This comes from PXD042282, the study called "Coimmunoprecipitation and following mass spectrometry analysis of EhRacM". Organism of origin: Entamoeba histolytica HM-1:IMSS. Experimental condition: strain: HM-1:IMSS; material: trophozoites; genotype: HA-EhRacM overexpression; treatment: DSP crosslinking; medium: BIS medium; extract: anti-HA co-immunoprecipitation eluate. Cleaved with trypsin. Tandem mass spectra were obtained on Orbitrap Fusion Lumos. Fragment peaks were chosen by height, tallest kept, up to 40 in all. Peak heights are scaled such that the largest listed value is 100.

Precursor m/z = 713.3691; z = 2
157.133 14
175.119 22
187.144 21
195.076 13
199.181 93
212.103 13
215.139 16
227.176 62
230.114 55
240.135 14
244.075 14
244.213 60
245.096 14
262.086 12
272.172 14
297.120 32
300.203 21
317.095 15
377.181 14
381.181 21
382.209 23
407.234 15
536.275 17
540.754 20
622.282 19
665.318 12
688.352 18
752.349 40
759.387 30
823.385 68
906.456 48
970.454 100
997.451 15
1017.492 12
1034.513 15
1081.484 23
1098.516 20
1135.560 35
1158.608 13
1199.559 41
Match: ILTQFASEEM(+15.99)LK 0.99
PTMs: oxidation on M10
Elemental formula: C63H104N14O21S
Calculated mass: 1424.7221 Da
Error: +1.1 ppm
Matched intensity: 69%
Protein's organism: Entamoeba histolytica
Measured neutral mass: 1424.724 Da
Peaks accounted for: 970.45 -> y8+; 199.18 -> a2+; 823.39 -> y7+; 227.18 -> b2+; 230.11 -> int. TQ; 906.46 -> y8-CH4SO+; 1199.56 -> y10+; 752.35 -> y6+; 1135.56 -> y10-CH4SO+; 759.39 -> y7-CH4SO+; 1081.48 -> y9-NH3+; 187.14 -> int. LT-CO; 1098.52 -> y9+; 540.75 -> y9-H2O++; 688.35 -> y6-CH4SO+; 536.28 -> y4+; 215.14 -> int. LT; 407.23 -> y3+; 1034.51 -> y9-CH4SO+; 377.18 -> int. TQF; 212.10 -> int. TQ-H2O; 665.32 -> y5+